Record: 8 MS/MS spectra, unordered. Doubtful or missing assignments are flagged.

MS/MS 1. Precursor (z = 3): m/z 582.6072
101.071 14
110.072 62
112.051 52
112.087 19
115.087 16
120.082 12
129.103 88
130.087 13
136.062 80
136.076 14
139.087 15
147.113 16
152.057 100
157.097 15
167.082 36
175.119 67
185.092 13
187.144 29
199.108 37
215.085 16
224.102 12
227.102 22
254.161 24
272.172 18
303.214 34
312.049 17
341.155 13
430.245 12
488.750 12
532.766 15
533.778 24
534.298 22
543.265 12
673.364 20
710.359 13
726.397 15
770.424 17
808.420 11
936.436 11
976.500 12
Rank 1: RTSESLS[+79.9663]PSTTTDKR [0.30] or RTSES[+79.9663]LSPSTTTDKR [0.05]
The fragments leave the site open.
Explained peaks (top candidate):
y1+	175.12
y2+	303.21
y7+	808.42
immonium R-NH3	112.09

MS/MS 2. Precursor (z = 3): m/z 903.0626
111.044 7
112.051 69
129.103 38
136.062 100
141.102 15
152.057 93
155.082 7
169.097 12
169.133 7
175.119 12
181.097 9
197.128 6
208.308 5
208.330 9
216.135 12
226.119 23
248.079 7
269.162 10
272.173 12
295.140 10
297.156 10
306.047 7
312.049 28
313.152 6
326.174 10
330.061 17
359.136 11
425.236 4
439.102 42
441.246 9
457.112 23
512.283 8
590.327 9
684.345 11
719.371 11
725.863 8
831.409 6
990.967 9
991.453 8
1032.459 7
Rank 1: none found

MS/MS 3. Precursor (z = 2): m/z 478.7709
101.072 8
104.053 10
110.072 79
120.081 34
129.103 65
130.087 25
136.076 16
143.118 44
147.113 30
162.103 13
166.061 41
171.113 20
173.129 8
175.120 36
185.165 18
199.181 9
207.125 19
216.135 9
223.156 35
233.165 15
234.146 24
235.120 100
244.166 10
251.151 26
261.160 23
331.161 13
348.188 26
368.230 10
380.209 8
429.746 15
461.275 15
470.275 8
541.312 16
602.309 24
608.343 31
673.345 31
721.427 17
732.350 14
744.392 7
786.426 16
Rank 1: AVIAGC[+57.0215]PLR [0.80]
Explained peaks:
y1+	175.12
y5+	602.31
y6+	673.35
y7+	786.43
b2+	171.11
y3-NH3+	368.23
a2+	143.12

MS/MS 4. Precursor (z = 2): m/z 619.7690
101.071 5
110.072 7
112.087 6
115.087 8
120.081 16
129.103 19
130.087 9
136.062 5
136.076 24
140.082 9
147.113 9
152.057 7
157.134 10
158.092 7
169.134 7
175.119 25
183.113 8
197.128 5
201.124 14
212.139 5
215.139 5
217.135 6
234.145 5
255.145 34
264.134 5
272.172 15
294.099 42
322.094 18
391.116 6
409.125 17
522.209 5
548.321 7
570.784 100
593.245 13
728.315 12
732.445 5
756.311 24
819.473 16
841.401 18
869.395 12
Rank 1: none found

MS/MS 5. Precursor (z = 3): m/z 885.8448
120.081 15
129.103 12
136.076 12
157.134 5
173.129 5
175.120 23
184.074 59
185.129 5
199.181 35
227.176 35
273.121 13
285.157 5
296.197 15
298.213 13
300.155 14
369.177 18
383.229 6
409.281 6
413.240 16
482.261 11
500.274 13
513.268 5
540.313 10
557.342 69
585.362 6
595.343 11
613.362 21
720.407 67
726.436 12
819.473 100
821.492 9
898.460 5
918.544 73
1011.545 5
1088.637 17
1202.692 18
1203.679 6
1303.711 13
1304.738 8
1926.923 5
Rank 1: not identified

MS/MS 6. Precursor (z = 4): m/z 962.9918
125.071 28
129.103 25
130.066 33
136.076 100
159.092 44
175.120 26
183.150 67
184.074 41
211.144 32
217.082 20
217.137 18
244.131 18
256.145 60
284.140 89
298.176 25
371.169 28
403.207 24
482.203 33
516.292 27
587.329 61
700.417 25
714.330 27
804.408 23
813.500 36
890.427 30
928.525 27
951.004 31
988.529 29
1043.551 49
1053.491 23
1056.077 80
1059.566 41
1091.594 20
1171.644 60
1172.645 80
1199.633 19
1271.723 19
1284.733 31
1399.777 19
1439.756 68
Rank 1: unknown

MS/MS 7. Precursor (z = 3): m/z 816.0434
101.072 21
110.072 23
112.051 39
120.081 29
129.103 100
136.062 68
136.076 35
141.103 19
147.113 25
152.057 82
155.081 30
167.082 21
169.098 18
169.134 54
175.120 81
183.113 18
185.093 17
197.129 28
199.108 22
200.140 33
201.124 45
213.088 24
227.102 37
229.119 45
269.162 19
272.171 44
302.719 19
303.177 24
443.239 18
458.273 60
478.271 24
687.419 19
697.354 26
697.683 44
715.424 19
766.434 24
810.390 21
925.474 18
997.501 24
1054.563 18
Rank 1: none found

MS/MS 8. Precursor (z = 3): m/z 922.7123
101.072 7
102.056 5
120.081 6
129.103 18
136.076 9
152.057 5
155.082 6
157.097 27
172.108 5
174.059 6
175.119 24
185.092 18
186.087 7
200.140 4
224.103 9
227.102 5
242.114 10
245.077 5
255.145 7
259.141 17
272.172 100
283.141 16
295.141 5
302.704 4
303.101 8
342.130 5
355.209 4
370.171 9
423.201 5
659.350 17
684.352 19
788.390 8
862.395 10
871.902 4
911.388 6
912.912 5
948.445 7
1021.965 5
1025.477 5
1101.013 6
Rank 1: SPGQGTFATPEEIEQSRS[+79.9663]GC[+57.0215]NT[+79.9663]PR [0.40] or SPGQGTFATPEEIEQS[+79.9663]RSGC[+57.0215]NT[+79.9663]PR [0.35] or SPGQGTFAT[+79.9663]PEEIEQSRSGC[+57.0215]NT[+79.9663]PR [0.05]
The fragments leave the site open.
Explained peaks (top candidate):
y1+	175.12
y2+	272.17
b2+	185.09
b3+	242.11
b4+	370.17
y2-NH3+	255.15
y3-H3PO4+	355.21
y15-H3PO4++	911.39
b3-H2O+	224.10
a2+	157.10
internal PG	155.08
internal GQ	186.09
internal PE	227.10
internal PGQ	283.14
immonium Q	101.07
immonium E	102.06
immonium F	120.08

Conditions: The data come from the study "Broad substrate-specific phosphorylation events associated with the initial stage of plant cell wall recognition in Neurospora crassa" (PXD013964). This one is from Neurospora crassa. Protease: trypsin. The instrument in this experiment was Q Exactive.